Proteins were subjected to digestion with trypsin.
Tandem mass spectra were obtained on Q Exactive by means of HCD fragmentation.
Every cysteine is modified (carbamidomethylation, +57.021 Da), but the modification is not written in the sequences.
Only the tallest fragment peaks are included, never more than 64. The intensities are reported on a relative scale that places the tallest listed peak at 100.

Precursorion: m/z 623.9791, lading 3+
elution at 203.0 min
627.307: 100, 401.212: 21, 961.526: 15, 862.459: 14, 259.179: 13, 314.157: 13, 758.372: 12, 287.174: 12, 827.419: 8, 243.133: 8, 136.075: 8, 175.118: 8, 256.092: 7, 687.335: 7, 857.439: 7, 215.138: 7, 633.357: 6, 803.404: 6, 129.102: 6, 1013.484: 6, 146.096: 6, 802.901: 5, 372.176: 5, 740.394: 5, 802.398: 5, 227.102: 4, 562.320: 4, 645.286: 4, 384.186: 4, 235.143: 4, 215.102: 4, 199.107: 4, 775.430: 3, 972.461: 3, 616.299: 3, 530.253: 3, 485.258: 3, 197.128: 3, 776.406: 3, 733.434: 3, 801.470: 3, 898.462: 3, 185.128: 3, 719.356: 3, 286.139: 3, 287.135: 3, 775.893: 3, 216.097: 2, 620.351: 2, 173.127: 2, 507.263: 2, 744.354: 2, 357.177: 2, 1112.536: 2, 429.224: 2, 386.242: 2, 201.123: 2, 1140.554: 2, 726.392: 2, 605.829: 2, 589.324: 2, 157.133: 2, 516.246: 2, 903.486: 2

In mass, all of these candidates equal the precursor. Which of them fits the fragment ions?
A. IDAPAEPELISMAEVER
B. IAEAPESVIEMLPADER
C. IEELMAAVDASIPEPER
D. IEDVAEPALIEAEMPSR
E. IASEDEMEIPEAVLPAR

C, that is, IEELMAAVDASIPEPER.

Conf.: 0.99
Fragment matches: 173.127 internal-SI-CO, 175.118 y1, 199.107 internal-PE-CO, 201.123 internal-SI, 215.102 internal-VD, 215.138 a2, 227.102 internal-PE, 243.133 b2, 286.139 internal-AVD, 287.135 y2-NH3, 314.157 y5^2+, 357.177 internal-AAVD, 372.176 b3, 384.186 y3-NH3, 401.212 y3, 485.258 b4, 530.253 y4, 616.299 b5, 627.307 y5, 687.335 b6, 740.394 y6, 758.372 b7, 827.419 y7, 857.439 b8, 898.462 y8, 972.461 b9, 1013.484 y9